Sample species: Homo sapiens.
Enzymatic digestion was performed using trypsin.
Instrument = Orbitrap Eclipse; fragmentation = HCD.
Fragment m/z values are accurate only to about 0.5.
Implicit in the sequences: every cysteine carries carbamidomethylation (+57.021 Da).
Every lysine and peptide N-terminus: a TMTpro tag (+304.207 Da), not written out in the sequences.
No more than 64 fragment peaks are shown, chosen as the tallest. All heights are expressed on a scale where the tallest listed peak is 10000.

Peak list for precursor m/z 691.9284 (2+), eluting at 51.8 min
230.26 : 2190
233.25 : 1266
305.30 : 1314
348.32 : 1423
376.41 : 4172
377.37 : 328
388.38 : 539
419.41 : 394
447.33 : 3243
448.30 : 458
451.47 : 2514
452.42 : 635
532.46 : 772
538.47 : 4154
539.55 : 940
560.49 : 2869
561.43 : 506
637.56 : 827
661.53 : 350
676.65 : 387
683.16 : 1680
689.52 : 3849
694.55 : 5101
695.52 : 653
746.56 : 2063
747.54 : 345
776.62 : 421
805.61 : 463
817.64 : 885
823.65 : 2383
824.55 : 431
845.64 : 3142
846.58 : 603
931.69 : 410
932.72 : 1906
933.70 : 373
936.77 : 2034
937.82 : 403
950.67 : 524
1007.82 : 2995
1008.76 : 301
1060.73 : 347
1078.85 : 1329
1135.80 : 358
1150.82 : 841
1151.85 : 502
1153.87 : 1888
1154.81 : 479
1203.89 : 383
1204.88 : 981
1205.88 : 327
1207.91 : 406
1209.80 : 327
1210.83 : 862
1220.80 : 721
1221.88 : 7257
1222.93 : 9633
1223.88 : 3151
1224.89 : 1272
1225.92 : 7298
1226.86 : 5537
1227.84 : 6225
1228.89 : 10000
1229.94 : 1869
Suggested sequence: AALEGVSK, confident
PTMs: only the fixed ones | Calculated mass: 1381.8426 Da | Explained intensity: 43% | Backbone bonds with an ion: 7 of 7 | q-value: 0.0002 | Protein match: E3 ubiquitin-protein ligase TRIM32 (TRIM32, Q13049) | Location: 168-175
Fragment ions: y1 +K (451.47), y2 +S (538.47), y3 +V (637.56), y4 +G (694.55), y5 +E (823.65), y6 +L (936.77), y7 +A (1007.82), b1 +A (376.41), b2 +A (447.33), b3 +L (560.49), b4 +E (689.52), b5 +G (746.56), b6 +V (845.64), b7 +S (932.72), y4-H2O (676.65), y5-H2O (805.61), a2 (419.41), a3 (532.46), a4 (661.53), a6 (817.64), p-H2O^2+ (683.16), b1 isotope (377.37), b2 isotope (448.30), y1 isotope (452.42), y2 isotope (539.55), b3 isotope (561.43), y4 isotope (695.52), b5 isotope (747.54), y5 isotope (824.55), b6 isotope (846.58), b7 isotope (933.70), y6 isotope (937.82), y7 isotope (1008.76)